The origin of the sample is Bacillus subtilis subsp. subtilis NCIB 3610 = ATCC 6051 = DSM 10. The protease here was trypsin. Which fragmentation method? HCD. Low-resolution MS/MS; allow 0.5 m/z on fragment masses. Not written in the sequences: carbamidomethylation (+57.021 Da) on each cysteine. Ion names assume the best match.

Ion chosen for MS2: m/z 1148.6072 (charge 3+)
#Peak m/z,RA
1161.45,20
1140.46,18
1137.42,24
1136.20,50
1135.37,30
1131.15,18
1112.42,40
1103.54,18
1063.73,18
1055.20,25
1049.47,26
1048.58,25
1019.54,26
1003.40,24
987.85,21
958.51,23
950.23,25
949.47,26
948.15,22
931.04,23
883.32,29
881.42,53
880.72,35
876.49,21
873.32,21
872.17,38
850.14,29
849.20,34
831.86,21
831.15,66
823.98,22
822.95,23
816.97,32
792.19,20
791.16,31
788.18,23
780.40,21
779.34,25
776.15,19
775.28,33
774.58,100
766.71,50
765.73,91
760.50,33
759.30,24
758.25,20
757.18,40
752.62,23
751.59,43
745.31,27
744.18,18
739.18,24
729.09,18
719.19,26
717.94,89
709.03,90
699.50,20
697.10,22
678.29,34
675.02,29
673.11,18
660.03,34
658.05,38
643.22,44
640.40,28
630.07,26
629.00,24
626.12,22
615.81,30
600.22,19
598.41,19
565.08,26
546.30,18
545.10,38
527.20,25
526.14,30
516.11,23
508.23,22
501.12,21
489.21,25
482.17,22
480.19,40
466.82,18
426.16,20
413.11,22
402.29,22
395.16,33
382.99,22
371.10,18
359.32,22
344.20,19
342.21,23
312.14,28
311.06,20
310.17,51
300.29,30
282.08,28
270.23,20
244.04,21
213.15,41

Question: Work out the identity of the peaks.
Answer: {"310.17": "y2", "480.19": "y4", "643.22": "y5", "744.18": "y6", "545.10": "b5", "658.05": "b6", "757.18": "b7", "1048.58": "b9", "1135.37": "b10", "717.94": "b13^2+", "774.58": "b14^2+", "831.15": "b15^2+", "880.72": "b16^2+", "739.18": "b7-H2O", "546.30": "b5 isotope", "758.25": "b7 isotope"}

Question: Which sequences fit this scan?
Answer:
* SVTQEIVKYSPDSIIVVLTNPVDAMTYAVYK [high, 99%]